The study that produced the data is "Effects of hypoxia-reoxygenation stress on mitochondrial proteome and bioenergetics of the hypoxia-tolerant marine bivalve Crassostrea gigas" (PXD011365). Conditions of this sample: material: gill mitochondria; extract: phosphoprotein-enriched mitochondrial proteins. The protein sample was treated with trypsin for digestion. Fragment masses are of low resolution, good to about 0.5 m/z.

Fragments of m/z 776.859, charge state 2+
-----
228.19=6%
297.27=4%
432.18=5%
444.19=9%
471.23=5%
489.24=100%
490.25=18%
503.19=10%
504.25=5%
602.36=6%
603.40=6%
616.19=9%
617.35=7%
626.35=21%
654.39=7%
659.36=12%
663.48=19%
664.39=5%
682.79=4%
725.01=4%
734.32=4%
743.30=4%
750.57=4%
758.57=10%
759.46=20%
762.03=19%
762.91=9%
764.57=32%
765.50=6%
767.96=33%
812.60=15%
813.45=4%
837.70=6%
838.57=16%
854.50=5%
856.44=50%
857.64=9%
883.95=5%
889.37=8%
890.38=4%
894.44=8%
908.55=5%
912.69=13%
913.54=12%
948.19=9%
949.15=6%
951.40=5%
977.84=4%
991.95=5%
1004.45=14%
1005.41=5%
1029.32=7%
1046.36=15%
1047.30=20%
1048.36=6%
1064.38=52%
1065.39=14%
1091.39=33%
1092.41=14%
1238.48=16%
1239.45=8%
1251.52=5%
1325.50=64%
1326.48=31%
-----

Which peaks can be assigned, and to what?
489.24 [y5], 602.36 [y6 +L], 659.36 [y7 +G], 889.37 [y9 +DD], 1004.45 [y10 +D], 503.19 [y10 2+], 1091.39 [y11 +S], 1238.48 [y12 +F], 1325.50 [y13 +S], 663.48 [y13 2+], 228.19 [b2 +NI], 951.40 [b9], 1064.38 [b10 +L], 471.23 [y5-H2O], 444.19 [b4-H2O], 1046.36 [b10-H2O], 1047.30 [b10-NH3], 767.96 [parent-H2O 2+], 490.25 [y5 iso1], 890.38 [y9 iso1], 1005.41 [y10 iso1], 1048.36 [b10-NH3 iso1], 1065.39 [b10 iso1], 1092.41 [y11 iso1], 1239.45 [y12 iso1], 1326.48 [y13 iso1]

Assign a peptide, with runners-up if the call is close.
1) NISFSDDDGLPSGTK (99%)

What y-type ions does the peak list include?
y5, y6, y7, y9, y10, y11, y12 and y13.

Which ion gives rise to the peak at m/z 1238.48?
That's y12 at m/z 1238.48, in other words the last 12 residues (FSDDDGLPSGTK), charge 1+.